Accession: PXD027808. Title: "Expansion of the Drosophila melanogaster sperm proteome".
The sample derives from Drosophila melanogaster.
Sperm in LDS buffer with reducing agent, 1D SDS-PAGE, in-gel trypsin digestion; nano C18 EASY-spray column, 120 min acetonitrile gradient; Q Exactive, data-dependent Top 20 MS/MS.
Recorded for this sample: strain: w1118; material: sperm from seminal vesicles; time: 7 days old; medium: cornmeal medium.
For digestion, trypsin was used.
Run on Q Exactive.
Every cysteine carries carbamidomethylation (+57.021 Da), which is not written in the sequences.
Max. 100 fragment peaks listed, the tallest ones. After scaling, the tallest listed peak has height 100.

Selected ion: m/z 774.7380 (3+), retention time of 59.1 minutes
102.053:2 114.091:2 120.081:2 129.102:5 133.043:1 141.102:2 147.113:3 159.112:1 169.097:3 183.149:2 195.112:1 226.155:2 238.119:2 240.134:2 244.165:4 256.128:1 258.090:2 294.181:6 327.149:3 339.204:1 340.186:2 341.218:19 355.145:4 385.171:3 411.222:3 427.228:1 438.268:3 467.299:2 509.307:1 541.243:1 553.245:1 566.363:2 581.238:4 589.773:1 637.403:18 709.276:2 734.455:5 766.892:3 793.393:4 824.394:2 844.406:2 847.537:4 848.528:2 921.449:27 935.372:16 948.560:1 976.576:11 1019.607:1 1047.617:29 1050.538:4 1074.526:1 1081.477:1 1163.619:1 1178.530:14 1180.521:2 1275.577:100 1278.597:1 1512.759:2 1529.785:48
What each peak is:
147.11: y1 +K
244.17: y2 +P
341.22: y3 +P
824.39: y7
921.45: y8 +P
1081.48: y9 +C
541.24: y9^2+
1178.53: y10 +P
589.77: y10^2+
1275.58: y11 +P
226.16: b2 +KP
467.30: b5 +AAV
566.36: b6 +V
637.40: b7 +A
734.46: b8 +P
847.54: b9 +I
976.58: b10 +E
1047.62: b11 +A
129.10: y1-18
141.10: int. PA-28
169.10: int. PA
195.11: int. PP
240.13: int. PAA
258.09: int. PC
339.20: int. PAAV
340.19: int. PIE
355.15: int. PPC
411.22: int. APIE
438.27: int. PAAVV
509.31: int. PAAVVA
581.24: int. PPCPE
709.28: int. PPCPPC
102.05: immonium E
133.04: immonium C(cam)
Candidate sequences:
1. KPAAVVAPIEAPPCPPCPEPPK (confidence 99%)
Modifications: only the fixed ones
Chemical formula: C105H168N26O29S2
Calculated monoisotopic mass: 2321.1912 Da
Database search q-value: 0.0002
From protein: AT18705p (NEST:bs17h08, Q9V3G9)
Organism: Drosophila melanogaster
Observed mass: 2321.192 Da